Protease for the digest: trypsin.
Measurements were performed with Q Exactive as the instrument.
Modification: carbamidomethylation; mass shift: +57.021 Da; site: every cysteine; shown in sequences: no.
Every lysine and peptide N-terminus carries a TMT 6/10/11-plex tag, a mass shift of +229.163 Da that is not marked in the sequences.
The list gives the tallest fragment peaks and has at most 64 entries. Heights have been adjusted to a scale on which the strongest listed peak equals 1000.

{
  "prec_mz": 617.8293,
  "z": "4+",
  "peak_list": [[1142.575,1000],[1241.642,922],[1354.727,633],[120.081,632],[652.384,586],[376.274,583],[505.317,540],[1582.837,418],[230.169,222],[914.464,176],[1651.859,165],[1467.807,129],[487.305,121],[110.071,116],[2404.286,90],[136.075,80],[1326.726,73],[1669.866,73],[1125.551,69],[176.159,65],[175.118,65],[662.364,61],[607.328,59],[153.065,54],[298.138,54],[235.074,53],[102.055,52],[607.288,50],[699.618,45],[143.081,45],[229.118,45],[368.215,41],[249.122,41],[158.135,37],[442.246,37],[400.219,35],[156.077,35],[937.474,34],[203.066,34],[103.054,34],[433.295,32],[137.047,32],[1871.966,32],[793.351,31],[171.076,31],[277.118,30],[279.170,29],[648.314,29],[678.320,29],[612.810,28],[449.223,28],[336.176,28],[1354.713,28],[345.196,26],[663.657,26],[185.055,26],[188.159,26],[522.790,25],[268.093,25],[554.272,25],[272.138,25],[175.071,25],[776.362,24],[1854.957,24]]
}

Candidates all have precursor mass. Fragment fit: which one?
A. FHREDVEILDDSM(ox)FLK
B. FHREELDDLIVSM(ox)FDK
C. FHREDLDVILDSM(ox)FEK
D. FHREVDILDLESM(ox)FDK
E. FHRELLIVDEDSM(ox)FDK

FHREDLDVILDSM(ox)FEK, listed as C. Match counts for b and y ions: 7 for A, 3 for B, 11 for C, 5 for D and 3 for E.

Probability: 99%
Ion assignments: b7 1142.575; b8 1241.642; b9 1354.727; immonium F 120.081; y3 652.384; y1 376.274; y2 505.317; b11 1582.837; tag ion 230.169; b5 914.464; b12-H2O 1651.859; b10 1467.807; y2-H2O 487.305; immonium H 110.071; a9 1326.726; b12 1669.866; b7-NH3 1125.551; internal SM(ox) 235.074; immonium E 102.055; internal DL 229.118; internal FE-CO 249.122; b4^2+ 400.219; y6-CH4SO 937.474; internal DS 203.066; internal FE 277.118; b8-NH3^2+ 612.810; b5-NH3^2+ 449.223; internal DS-H2O 185.055; internal DS-CO 175.071